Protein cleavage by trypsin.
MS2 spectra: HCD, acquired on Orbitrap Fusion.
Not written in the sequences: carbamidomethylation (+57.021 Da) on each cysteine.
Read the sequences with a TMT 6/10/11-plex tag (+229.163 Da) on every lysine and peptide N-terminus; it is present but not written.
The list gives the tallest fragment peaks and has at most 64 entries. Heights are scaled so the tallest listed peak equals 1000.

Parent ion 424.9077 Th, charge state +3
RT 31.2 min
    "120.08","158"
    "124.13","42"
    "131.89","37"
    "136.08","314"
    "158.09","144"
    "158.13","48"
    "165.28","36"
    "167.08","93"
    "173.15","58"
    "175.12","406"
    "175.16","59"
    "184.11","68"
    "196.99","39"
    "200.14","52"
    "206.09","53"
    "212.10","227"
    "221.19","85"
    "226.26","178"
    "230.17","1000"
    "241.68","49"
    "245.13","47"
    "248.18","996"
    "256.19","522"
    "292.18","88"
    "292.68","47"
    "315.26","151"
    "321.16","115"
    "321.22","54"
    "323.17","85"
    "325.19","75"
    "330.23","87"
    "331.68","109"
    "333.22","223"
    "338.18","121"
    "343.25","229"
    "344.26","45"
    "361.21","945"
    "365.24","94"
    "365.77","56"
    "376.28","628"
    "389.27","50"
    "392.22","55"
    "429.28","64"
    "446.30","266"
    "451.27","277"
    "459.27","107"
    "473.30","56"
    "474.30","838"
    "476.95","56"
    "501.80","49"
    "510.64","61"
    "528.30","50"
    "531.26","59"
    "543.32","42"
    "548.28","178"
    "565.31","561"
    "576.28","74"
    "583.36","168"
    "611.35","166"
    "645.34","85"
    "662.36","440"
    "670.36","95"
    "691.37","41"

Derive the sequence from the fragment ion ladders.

The uncharged mass of the precursor at m/z 424.9077 (3+) is 1271.701 Da.

y ions, from the C-terminus, starting at water plus a proton (19.018):
y1 175.12: +156.10 = R
y2 338.18: +163.06 = Y
y3 451.27: +113.09 = L/I
y4 565.31: +114.04 = N
y5 662.36: +97.05 = P
Delta mass, final y ion to intact peptide (MH+): 610.35 = a gap of unknown composition

b series read N-terminus first; origin at a proton (1.007):
b1 361.21: +360.20 = M with the terminal +229.16
b2 474.30: +113.09 = L/I
b3 611.35: +137.05 = H

Match: MIHPNLYR, calculated mass 1271.701 Da. Telling L from I takes more than these masses.

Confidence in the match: 0.99
Peaks accounted for: 136.08 = Y immonium; 158.09 = y1-17; 175.12 = y1; 184.11 = int(PN-28); 212.10 = int(PN); 230.17 = intact tag; 321.16 = y2-17; 323.17 = y5-17^2; 325.19 = int(PNL); 331.68 = y5^2; 333.22 = a1; 338.18 = y2; 361.21 = b1; 446.30 = a2; 451.27 = y3; 474.30 = b2; 548.28 = y4-17; 565.31 = y4; 583.36 = a3; 611.35 = b3; 662.36 = y5